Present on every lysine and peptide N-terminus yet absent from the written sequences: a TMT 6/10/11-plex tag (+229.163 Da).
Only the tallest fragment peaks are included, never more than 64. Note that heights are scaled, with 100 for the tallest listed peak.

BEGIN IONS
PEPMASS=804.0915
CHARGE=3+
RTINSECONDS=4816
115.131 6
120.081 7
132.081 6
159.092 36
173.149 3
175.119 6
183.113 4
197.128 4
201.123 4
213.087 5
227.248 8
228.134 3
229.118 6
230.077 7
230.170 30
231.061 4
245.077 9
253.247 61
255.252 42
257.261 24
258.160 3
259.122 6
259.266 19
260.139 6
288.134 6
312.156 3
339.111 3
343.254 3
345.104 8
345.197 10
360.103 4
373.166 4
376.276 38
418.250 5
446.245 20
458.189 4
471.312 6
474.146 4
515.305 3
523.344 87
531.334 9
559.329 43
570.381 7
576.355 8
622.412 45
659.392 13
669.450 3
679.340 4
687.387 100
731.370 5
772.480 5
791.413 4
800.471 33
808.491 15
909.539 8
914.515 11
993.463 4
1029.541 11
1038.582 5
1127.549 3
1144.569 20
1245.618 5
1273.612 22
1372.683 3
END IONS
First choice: DTLQINDDEVETWVFK (0.99)
Mods: only the fixed ones | Chemical formula: C103[13C]8H170N22[15N]2O35 | Calculated monoisotopic mass: 2409.2470 Da | Precursor mass error: +2.4 ppm | Bond coverage: 15 of 15 | From protein: Eukaryotic translation initiation factor 3 subunit M (KIW84_011694, A0A9D5BFP1) | Residues: 322-337 | Neutral mass: 2409.253 Da
Assignments: 376.276 y1+; 523.344 y2+; 622.412 y3+; 808.491 y4+; 909.539 y5+; 1038.582 y6+; 345.197 b1+; 446.245 b2+; 559.329 b3+; 687.387 b4+; 800.471 b5+; 914.515 b6+; 1029.541 b7+; 1144.569 b8+; 1273.612 b9+; 1372.683 b10+; 1127.549 b8-NH3+; 418.250 a2+; 531.334 a3+; 659.392 a4+; 772.480 a5+; 1245.618 a9+; 201.123 internal EV-CO; 228.134 internal IN; 229.118 internal EV; 230.077 internal ND; 231.061 internal DD; 245.077 internal DE; 260.139 internal TW-CO; 288.134 internal TW; 345.104 internal NDD; 360.103 internal DDE; 458.189 internal INDD; 474.146 internal NDDE; 120.081 F immonium; 159.092 W immonium; 230.170 tag ion

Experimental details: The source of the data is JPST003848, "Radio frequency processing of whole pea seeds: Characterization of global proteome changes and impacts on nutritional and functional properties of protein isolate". Taxon: Lathyrus oleraceus subsp. oleraceus. Recorded for this sample: material: seed protein isolate. Digestion enzyme: trypsin. Spectra from Q Exactive.